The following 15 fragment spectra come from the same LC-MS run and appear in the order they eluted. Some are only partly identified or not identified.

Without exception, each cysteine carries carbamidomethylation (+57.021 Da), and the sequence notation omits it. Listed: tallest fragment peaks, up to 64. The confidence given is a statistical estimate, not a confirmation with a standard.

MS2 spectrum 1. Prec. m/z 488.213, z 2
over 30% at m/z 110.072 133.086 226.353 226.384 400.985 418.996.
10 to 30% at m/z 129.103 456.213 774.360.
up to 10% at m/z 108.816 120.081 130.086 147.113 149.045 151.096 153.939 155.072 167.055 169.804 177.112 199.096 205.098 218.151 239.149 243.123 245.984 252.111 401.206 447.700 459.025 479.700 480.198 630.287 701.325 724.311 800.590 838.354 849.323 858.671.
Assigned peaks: 110.072 = imm(H), 129.103 = y_1-H2O, 130.086 = y_1-NH3, 147.113 = y_1, 218.151 = y_2, 252.111 = b_2, 456.213 = p-CH4SO 2+, 479.700 = p-NH3 2+, 480.198 = b_4, 724.311 = y_6, 774.360 = y_7-CH4SO, 838.354 = y_7
Proposed sequence: HNNNMM(ox)AK [40%]; or HNNNM(ox)MAK [35%]; or none of these [25%]
Same sequence; the site is what is uncertain.
Observed mass: 974.411 Da

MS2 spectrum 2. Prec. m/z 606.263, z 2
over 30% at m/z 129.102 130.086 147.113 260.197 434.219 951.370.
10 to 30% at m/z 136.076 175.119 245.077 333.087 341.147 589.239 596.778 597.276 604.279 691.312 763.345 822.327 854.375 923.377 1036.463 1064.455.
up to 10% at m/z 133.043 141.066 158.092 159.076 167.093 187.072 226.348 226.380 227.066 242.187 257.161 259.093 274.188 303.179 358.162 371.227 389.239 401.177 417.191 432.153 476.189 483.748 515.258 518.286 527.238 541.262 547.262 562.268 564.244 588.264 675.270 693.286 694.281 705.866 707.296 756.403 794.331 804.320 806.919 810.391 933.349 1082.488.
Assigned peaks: 136.076 = imm(Y), 158.092 = y_1-NH3, 175.119 = y_1, 227.066 = b_2-H2O, 245.077 = b_2, 358.162 = b_3, 547.262 = y_7, 604.279 = y_8, 691.312 = y_9, 854.375 = y_10, 1082.488 = y_12
Proposed sequence: EDIYSGGGGGGSR [80%]; or none of these [20%]
Observed mass: 1210.511 Da
Another precursor seems to contribute: EDRYEEEIK, 2+, precursor 605.78. Ions: 147.113 = y_1, 260.197 = y_2, 389.239 = y_3, 401.177 = b_3, 518.286 = y_4, 564.244 = b_4, 693.286 = b_5, 810.391 = y_6, 822.327 = b_6, 951.370 = b_7, 1064.455 = b_8

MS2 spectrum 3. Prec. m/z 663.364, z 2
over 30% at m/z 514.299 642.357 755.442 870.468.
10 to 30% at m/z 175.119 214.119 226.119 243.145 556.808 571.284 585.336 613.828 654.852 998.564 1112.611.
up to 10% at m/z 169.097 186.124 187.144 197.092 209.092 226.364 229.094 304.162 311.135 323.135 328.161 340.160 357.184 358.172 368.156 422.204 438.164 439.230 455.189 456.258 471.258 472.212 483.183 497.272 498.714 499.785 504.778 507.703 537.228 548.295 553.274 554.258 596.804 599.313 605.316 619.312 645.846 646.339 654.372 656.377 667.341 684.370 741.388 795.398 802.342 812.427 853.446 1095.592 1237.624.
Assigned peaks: 175.119 = y_1, 304.162 = y_2, 328.161 = AQGA internal, 497.272 = y_4-NH3, 514.299 = y_4, 585.336 = y_5, 642.357 = y_6, 654.852 = p-NH3 2+
Proposed sequence: LSARGAQGALPER [80%]; or none of these [20%]
Observed mass: 1324.713 Da

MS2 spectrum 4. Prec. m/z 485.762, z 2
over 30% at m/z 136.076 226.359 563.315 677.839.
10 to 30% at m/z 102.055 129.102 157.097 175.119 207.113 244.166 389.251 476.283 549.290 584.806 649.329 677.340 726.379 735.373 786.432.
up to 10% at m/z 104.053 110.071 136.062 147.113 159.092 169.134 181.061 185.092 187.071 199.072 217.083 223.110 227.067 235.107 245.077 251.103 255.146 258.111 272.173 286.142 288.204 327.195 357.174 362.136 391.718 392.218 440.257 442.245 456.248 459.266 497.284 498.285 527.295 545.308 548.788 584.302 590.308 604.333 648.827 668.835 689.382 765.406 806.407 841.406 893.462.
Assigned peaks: 104.053 = imm(M), 157.097 = a_2, 175.119 = y_1, 185.092 = b_2, 442.245 = y_9 2+, 459.266 = y_5, 590.308 = y_6, 689.382 = y_7, 786.432 = y_8
Proposed sequence: SPPVMVAGGR [85%]; or none of these [15%]
Monoisotopic mass: 969.5066 Da
Cleavages seen: 6 of 9
Species: Homo sapiens
Observed mass: 969.509 Da

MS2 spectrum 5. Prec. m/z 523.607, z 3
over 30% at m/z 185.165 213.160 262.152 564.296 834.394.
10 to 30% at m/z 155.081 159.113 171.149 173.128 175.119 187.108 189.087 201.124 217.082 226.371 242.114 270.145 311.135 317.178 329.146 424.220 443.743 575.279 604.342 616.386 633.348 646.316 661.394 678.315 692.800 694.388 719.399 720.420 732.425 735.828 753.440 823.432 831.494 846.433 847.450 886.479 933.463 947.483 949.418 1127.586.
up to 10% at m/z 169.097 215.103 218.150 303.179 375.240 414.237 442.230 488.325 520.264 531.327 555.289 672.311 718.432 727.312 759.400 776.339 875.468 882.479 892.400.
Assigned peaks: none
Proposed sequence: unidentified
Observed mass: 1567.799 Da

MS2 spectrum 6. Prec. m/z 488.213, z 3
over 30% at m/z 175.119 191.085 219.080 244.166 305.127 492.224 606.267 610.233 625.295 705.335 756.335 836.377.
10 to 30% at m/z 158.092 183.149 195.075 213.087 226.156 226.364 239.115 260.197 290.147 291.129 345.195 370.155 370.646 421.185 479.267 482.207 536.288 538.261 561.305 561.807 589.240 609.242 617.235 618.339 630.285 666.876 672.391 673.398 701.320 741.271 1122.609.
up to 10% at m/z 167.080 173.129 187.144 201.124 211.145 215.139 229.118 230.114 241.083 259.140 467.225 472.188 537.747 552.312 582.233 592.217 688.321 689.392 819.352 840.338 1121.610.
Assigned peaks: 158.092 = y_1-NH3, 175.119 = y_1, 230.114 = a_2, 241.083 = b_2-NH3, 290.147 = y_2, 305.127 = b_5-H2O 2+, 370.155 = MTH internal, 370.646 = b_6-H2O 2+, 421.185 = y_3, 472.188 = b_4-H2O, 482.207 = p-H2O 3+, 492.224 = y_4, 537.747 = y_9 2+, 589.240 = y_5-NH3, 606.267 = y_5, 609.242 = b_5-H2O, 610.233 = b_5-NH3, 705.335 = y_6, 741.271 = b_6-NH3, 819.352 = y_7-NH3, 836.377 = y_7, 840.338 = b_7-NH3
Proposed sequence: QEMTHMVNAMDR [99%]
Monoisotopic mass: 1461.6163 Da
Cleavages seen: 8 of 11
Species: Homo sapiens
Observed mass: 1461.617 Da

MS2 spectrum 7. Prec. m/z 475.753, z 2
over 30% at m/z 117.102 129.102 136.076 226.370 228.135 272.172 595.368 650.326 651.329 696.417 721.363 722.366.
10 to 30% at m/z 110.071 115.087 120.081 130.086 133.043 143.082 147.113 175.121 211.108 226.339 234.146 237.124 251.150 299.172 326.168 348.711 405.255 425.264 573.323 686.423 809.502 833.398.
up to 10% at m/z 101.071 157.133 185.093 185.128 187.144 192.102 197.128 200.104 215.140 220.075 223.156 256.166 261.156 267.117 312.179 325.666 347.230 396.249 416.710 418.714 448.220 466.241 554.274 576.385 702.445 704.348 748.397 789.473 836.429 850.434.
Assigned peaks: 120.081 = imm(F), 175.121 = y_1, 185.093 = b_2-H2O, 272.172 = y_2, 416.710 = y_7-NH3 2+, 748.397 = y_6
Proposed sequence: TTTFIDPR [35%]; or GVAAGSSSSVK at M+1 [5%]; or none of these [60%]
The evidence is split between these peptides.
Observed mass: 949.491 Da

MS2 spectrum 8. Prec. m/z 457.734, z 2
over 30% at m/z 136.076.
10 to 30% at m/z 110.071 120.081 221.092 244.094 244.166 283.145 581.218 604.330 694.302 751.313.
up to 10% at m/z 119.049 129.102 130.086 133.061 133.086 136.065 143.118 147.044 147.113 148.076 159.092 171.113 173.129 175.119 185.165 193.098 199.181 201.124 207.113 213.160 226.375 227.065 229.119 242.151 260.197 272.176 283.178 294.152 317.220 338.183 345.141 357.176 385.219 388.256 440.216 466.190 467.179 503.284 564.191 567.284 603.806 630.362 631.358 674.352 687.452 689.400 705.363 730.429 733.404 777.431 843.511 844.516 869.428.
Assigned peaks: 120.081 = imm(F), 129.102 = y_1-H2O, 130.086 = y_1-NH3, 136.076 = imm(Y), 147.113 = y_1, 242.151 = AGL internal, 244.094 = DAG internal, 260.197 = y_2, 283.145 = a_2, 317.220 = y_3, 345.141 = TDAG internal, 357.176 = DAGL internal, 388.256 = y_4, 503.284 = y_5, 604.330 = y_6
Proposed sequence: YFTDAGLK [95%]
Monoisotopic mass: 913.4545 Da
Cleavages seen: 6 of 7
Species: Homo sapiens
Observed mass: 913.453 Da

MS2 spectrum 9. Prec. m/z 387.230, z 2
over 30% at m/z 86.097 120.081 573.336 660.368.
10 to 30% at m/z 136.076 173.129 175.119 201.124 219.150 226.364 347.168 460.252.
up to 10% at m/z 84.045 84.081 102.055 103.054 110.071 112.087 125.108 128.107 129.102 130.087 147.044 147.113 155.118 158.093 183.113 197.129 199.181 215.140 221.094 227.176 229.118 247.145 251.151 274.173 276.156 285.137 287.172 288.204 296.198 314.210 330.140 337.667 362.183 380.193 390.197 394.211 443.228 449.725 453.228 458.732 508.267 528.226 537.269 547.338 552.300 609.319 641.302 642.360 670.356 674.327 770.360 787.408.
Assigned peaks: 86.097 = imm(L/I), 112.087 = imm(R-NH3), 158.093 = y_1-NH3, 173.129 = a_2, 175.119 = y_1, 183.113 = b_2-H2O, 199.181 = LI-CO internal, 201.124 = b_2, 227.176 = LI internal, 287.172 = y_5 2+, 296.198 = b_3-H2O, 314.210 = b_3, 330.140 = y_3-NH3, 347.168 = y_3, 443.228 = y_4-NH3, 460.252 = y_4, 573.336 = y_5, 642.360 = y_6-H2O, 660.368 = y_6
Proposed sequence: LSLIGDR [80%]; or none of these [20%]
Observed mass: 772.445 Da
Another precursor seems to contribute: FVEIHFNEK, 3+, precursor 388.20. Ions: 147.113 = y_1, 247.145 = b_2, 276.156 = y_2, 390.197 = y_3, 537.269 = y_4, 674.327 = y_5, 787.408 = y_6

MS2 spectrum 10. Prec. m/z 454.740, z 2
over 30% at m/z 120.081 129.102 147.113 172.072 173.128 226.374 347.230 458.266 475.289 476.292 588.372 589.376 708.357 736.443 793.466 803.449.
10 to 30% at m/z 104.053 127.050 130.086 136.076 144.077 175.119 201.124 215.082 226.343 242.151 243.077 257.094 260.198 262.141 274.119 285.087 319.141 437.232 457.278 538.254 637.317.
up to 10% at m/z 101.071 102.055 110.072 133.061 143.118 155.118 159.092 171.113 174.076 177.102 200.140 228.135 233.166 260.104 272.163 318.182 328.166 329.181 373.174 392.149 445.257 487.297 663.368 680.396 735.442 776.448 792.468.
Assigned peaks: none
Proposed sequence: unassigned
Observed mass: 907.465 Da
Seems to contain ions of: NGFIQSLK, 2+, precursor 453.76. Ions: 147.113 = y_1, 172.072 = b_2, 260.198 = y_2, 319.141 = b_3, 347.230 = y_3, 475.289 = y_4, 588.372 = y_5, 735.442 = y_6

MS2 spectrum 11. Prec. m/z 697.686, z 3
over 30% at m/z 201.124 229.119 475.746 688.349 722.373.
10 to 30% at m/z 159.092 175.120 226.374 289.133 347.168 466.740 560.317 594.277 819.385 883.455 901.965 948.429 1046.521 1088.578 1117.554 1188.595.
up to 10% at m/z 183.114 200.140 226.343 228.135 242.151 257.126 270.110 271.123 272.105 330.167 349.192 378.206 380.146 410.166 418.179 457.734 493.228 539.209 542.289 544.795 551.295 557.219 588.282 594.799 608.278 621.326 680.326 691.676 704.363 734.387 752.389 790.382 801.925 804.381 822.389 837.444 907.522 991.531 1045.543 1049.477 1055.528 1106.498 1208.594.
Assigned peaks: 159.092 = imm(W), 175.120 = y_1, 271.123 = b_2-H2O, 272.105 = b_2-NH3, 289.133 = b_2, 349.192 = y_6 2+, 418.179 = b_3, 560.317 = y_5, 588.282 = b_5, 594.799 = y_10 2+, 752.389 = y_13 2+, 790.382 = b_7, 801.925 = y_14 2+, 837.444 = y_15 2+, 883.455 = y_7, 901.965 = y_16 2+, 1045.543 = b_10, 1046.521 = y_8, 1117.554 = y_9, 1188.595 = y_10, 1208.594 = b_11
Proposed sequence: CKEAVTTIAAYWHGTQVR [99%]
Monoisotopic mass: 2090.0367 Da
Cleavages seen: 12 of 17
Species: Homo sapiens
Observed mass: 2090.036 Da
Another precursor seems to contribute: EGTGTEMPMIGDR, 2+, precursor 697.31. Ions: 347.168 = y_3, 688.349 = y_6, 819.385 = y_7, 948.429 = y_8, 1049.477 = y_9, 1106.498 = y_10

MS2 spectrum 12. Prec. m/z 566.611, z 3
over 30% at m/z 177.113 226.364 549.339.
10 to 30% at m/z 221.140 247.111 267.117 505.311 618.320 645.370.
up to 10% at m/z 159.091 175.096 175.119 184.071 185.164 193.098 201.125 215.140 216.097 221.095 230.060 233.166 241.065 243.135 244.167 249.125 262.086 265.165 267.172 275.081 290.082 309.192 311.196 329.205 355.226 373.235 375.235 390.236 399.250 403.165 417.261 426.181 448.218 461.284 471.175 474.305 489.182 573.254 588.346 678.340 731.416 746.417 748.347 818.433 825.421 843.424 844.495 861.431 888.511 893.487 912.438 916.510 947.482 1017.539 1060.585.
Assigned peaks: 159.091 = imm(W), 275.081 = b_2, 390.236 = y_3, 818.433 = y_6, 947.482 = y_7, 1060.585 = y_8
Proposed sequence: CNISYLEEWLKDK [50%]; or none of these [50%]
Observed mass: 1696.811 Da

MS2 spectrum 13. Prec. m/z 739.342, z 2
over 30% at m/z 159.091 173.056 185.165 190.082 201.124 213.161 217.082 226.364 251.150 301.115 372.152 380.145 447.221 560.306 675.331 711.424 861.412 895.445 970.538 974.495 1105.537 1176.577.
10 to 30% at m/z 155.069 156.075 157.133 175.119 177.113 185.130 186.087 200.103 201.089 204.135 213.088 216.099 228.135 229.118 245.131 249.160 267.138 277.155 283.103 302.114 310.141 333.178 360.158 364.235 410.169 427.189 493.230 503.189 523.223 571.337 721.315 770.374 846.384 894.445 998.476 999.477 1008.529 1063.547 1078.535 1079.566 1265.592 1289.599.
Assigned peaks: none
Proposed sequence: unidentified
Observed mass: 1476.669 Da
Seems to contain ions of: DGQAMLWDLNEGK, 2+, precursor 738.84. Ions: 173.056 = b_2, 204.135 = y_2, 301.115 = b_3, 333.178 = y_3, 372.152 = b_4, 447.221 = y_4, 503.189 = b_5, 560.306 = y_5, 675.331 = y_6, 861.412 = y_7, 974.495 = y_8, 1105.537 = y_9, 1176.577 = y_10

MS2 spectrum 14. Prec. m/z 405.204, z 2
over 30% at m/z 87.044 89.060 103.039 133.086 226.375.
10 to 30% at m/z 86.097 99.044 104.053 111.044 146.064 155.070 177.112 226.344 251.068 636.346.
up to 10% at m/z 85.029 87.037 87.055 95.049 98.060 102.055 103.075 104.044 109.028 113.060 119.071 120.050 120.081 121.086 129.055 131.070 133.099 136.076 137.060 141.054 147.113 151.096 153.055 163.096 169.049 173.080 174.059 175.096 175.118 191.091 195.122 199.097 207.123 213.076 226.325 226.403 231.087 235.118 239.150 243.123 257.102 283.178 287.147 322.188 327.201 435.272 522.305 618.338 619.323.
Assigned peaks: none
Proposed sequence: unassigned
Observed mass: 808.393 Da

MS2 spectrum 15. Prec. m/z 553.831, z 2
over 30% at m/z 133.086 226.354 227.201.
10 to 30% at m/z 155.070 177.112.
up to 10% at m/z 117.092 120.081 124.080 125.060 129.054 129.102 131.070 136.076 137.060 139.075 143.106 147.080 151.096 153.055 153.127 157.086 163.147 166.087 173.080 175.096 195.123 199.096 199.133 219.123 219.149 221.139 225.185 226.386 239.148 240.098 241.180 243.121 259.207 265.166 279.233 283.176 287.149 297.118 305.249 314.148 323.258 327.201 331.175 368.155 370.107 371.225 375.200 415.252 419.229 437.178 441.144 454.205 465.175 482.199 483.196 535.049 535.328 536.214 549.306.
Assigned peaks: none
Proposed sequence: unknown
Observed mass: 1105.647 Da

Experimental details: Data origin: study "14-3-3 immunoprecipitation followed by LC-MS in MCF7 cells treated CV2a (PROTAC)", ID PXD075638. The sample originates from Homo sapiens. Pan-14-3-3 antibody immunoprecipitation from 1 mg lysate on protein A/G magnetic beads, on-bead trypsin digestion, C18 desalting; nanoLC C18 50 cm, 68 min gradient, Orbitrap Exploris 480, DDA HCD positive mode. Conditions of this sample: strain: MCF7; material: cells; extract: pan-14-3-3 immunoprecipitation. The protein sample was treated with trypsin for digestion. Spectra were acquired by HCD fragmentation; the instrument was Orbitrap Exploris 480.